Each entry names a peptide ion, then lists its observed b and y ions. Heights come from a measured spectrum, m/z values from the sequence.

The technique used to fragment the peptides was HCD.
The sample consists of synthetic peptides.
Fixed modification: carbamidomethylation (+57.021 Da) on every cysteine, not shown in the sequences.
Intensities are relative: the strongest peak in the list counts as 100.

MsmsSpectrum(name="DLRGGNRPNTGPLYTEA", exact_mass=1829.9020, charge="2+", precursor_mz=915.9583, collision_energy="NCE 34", moz=np.array([219.098, 320.145, 385.219, 433.733, 442.241, 483.209, 490.755, 499.262, 541.279, 569.789, 596.293, 609.809, 613.305, 618.316, 674.858, 693.345, 750.367, 756.389, 769.406, 801.903, 806.913, 851.415, 858.445, 871.434, 1062.510, 1218.611, 1332.654, 1446.697]), rel=np.array([3, 5, 8, 1, 6, 3, 2, 2, 1, 2, 1, 8, 2, 1, 2, 3, 1, 3, 6, 5, 3, 2, 100, 11, 3, 1, 4, 2]), annotation=["y2", "y3", "b3", "b8++", "b4", "y4", "b9++", "b5", "b10++", "b11++", "y5", "y11++", "b6", "b12++", "b13++", "y6", "y7", "b14++", "b7", "y15++", "b15++", "y8", "y16++", "b16++", "y10", "y11", "y12", "y14"])

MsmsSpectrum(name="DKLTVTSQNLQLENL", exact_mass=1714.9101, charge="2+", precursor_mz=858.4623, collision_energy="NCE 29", moz=np.array([132.102, 244.129, 246.145, 357.213, 375.187, 458.261, 488.271, 494.259, 550.801, 557.329, 614.830, 616.330, 658.377, 671.372, 729.414, 735.894, 745.409, 792.915, 873.468, 971.516, 987.511, 1058.548, 1100.595, 1159.595, 1228.653, 1341.737, 1470.780]), rel=np.array([16, 27, 100, 19, 23, 30, 19, 14, 25, 65, 25, 17, 34, 19, 5, 5, 10, 3, 21, 4, 35, 4, 50, 2, 73, 29, 29]), annotation=["y1", "b2", "y2", "b3", "y3", "b4", "y4", "b9++", "b10++", "b5", "b11++", "y5", "b6", "b12++", "y6", "b13++", "b7", "b14++", "b8", "y8", "b9", "y9", "b10", "y10", "b11", "b12", "b13"])

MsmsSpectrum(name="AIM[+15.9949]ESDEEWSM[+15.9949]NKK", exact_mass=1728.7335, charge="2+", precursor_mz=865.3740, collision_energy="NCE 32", moz=np.array([147.113, 185.128, 275.208, 332.164, 389.251, 461.206, 536.286, 623.318, 635.274, 663.265, 773.313, 809.397, 938.440, 1067.483, 1182.510, 1194.462, 1269.542, 1398.584, 1545.620]), rel=np.array([20, 99, 23, 100, 35, 19, 24, 84, 11, 16, 81, 60, 43, 53, 44, 10, 86, 73, 25]), annotation=["y1", "b2", "y2", "b3", "y3", "b4", "y4", "y5", "y10++", "b6", "y12++", "y6", "y7", "y8", "y9", "b10", "y10", "y11", "y12"])

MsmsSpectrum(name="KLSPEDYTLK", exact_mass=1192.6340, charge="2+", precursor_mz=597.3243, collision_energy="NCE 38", moz=np.array([147.113, 242.186, 260.197, 329.218, 361.245, 433.219, 467.729, 524.308, 555.314, 639.335, 670.341, 768.377, 833.404, 865.430, 934.452, 952.462, 1047.536, 1065.546]), rel=np.array([56, 38, 37, 20, 43, 18, 2, 50, 3, 33, 25, 21, 11, 88, 26, 100, 6, 36]), annotation=["y1", "b2", "y2", "b3", "y3", "y7++", "b8++", "y4", "b5", "y5", "b6", "y6", "b7", "y7", "b8", "y8", "b9", "y9"])

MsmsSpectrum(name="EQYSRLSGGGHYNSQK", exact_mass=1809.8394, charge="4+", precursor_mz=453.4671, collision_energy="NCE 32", moz=np.array([147.113, 258.108, 275.171, 362.203, 388.688, 389.198, 417.199, 435.222, 445.709, 464.232, 474.220, 476.246, 517.736, 518.246, 518.587, 574.278, 639.310, 776.369, 777.376, 890.411]), rel=np.array([47, 7, 4, 14, 19, 13, 11, 18, 9, 100, 33, 26, 33, 25, 90, 8, 51, 4, 4, 6]), annotation=["y1", "b2", "y2", "y3", "y6++", "b6++", "y7++", "y12+++", "y8++", "y13+++", "y9++", "y4", "y10++", "b10++", "y14+++", "y11++", "y5", "y6", "y14++", "y8"])

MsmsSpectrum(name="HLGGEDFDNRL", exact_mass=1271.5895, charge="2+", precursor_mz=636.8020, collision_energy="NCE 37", moz=np.array([132.102, 251.150, 288.203, 308.172, 365.193, 402.246, 483.220, 494.236, 517.273, 571.255, 609.263, 664.341, 756.331, 779.368, 871.358, 908.411, 965.432, 1022.454, 1135.538]), rel=np.array([1, 70, 3, 2, 1, 61, 1, 2, 3, 2, 4, 26, 1, 9, 5, 2, 9, 100, 36]), annotation=["y1", "b2", "y2", "b3", "b4", "y3", "y8++", "b5", "y4", "b10++", "b6", "y5", "b7", "y6", "b8", "y7", "y8", "y9", "y10"])

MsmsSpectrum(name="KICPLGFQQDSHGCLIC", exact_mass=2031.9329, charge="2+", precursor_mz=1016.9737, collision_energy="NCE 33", moz=np.array([179.048, 242.186, 292.133, 402.217, 612.354, 622.269, 706.343, 734.854, 759.328, 814.869, 846.360, 871.411, 927.953, 961.387, 1187.588, 1421.594, 1631.730]), rel=np.array([100, 13, 35, 75, 19, 12, 23, 40, 28, 79, 25, 35, 13, 18, 26, 31, 45]), annotation=["y1", "b2", "y2", "b3", "b5", "y5", "b12++", "b13++", "y6", "b14++", "y7", "b15++", "b16++", "y8", "b10", "y12", "y14"])

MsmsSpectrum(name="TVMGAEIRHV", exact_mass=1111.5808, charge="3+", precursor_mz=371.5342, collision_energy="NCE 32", moz=np.array([118.086, 201.123, 255.145, 262.669, 327.190, 362.709, 391.219, 411.246, 456.740, 524.330, 653.373, 724.410, 781.432, 912.472]), rel=np.array([4, 14, 13, 5, 4, 7, 15, 14, 9, 40, 25, 23, 100, 4]), annotation=["y1", "b2", "y2", "y4++", "y5++", "y6++", "y7++", "y3", "y8++", "y4", "y5", "y6", "y7", "y8"])